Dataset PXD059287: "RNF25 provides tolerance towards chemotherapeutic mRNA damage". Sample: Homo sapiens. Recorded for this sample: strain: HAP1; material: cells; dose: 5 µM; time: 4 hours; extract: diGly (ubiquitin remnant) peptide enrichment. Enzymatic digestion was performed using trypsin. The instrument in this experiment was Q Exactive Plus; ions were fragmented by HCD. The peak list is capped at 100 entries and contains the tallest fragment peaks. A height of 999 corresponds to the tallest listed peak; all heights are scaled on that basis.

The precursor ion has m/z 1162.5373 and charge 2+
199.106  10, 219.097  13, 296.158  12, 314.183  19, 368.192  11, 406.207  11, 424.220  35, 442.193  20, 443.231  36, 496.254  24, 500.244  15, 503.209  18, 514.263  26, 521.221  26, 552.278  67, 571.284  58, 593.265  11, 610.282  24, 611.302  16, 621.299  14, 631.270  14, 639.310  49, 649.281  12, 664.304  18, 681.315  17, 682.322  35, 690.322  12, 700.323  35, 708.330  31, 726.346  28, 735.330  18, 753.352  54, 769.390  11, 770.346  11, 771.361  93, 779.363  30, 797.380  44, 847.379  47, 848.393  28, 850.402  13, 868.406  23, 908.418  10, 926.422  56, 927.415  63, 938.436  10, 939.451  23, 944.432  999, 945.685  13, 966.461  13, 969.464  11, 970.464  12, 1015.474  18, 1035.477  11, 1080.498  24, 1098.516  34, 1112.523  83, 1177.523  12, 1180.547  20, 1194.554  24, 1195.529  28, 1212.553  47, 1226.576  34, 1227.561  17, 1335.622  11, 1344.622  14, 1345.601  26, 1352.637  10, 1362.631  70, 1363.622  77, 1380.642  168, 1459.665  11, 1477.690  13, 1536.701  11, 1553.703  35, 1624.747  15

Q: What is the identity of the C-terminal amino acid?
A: The residue is glutamate (E).

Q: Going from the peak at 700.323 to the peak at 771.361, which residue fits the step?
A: Subtraction gives 71.038, which matches the residue mass of alanine (A) (71.037).

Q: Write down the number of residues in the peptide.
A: Peptide length = 22 residues.

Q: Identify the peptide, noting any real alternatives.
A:
#1 EAK[GG]AGEAPTENPAPPTQQSSAE [99%]

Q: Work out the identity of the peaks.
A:
mz,ion
219.097,y2
521.221,y5
649.281,y6
847.379,y8
944.432,y9
1015.474,y10
1112.523,y11
1226.576,y12
1553.703,y15
1624.747,y16
443.231,b3
514.263,b4
571.284,b5
700.323,b6
771.361,b7
868.406,b8
969.464,b9
1098.516,b10
1212.553,b11
1380.642,b13
1477.690,b14
966.461,b18^2
503.209,y5-H2O
631.270,y6-H2O
926.422,y9-H2O
927.415,y9-NH3
1536.701,y15-NH3
496.254,b4-H2O
682.322,b6-H2O
753.352,b7-H2O
850.402,b8-H2O
1080.498,b10-H2O
1194.554,b11-H2O
1195.529,b11-NH3
1362.631,b13-H2O
1363.622,b13-NH3
1459.665,b14-H2O
779.363,b15-NH3^2
1352.637,a13
199.106,internal PT
296.158,internal PPT
314.183,internal AK[GG]
424.220,internal PPTQ
442.193,internal PTEN
500.244,internal K[GG]AGE
552.278,internal PPTQQ
610.282,internal PTENPA
639.310,internal PPTQQS
970.464,b9+i